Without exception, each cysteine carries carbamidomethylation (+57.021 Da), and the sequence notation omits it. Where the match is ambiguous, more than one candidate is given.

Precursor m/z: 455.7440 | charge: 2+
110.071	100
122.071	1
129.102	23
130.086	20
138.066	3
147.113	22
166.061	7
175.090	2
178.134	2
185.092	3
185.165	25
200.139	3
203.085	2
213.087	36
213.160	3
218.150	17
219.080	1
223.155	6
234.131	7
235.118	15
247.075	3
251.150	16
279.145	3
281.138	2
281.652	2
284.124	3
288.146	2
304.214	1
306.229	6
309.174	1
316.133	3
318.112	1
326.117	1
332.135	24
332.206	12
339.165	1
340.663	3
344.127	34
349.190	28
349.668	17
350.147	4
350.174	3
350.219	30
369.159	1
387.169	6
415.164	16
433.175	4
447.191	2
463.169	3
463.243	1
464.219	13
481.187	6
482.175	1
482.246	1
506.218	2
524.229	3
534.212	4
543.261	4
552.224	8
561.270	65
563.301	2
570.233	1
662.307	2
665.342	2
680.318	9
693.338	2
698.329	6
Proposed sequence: VLHPDMAK 99%
Precursor error: -0.9 ppm
Backbone bonds with an ion: 6 of 7
Measured neutral mass: 909.473 Da
Fragment annotation: 110.071: immonium H | 561.270: y5 | 213.087: int(PD) | 344.127: int(PDM) | 350.219: b3 | 349.190: y3 | 185.165: a2 | 129.102: y1-18 | 147.113: y1 | 130.086: y1-17 | 349.668: y6^2 | 218.150: y2 | 251.150: int(LH) | 415.164: int(PDMA) | 235.118: int(HP) | 464.219: y4 | 332.206: b3-18 | 680.318: y6-18 | 481.187: int(HPDM) | 698.329: y6 | 223.155: int(LH-28) | 350.147: int(HPD) | 543.261: y5-18 | 200.139: y2-18 | 185.092: int(PD-28) | 247.075: int(DM) | 213.160: b2 | 340.663: y6-18^2 | 693.338: b6 | 281.138: y5^2 | 175.090: int(MA-28) | 281.652: b5^2 | 447.191: y4-17 | 665.342: a6 | 203.085: int(MA) | 318.112: int(DMA) | 219.080: int(DM-28)

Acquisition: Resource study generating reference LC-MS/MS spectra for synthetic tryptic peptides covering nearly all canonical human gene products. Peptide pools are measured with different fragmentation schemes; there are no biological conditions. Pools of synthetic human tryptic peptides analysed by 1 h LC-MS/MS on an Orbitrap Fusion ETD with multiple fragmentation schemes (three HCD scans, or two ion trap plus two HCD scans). The sample: run type: standard. Fragmentation: HCD. The peptides are synthetic standards.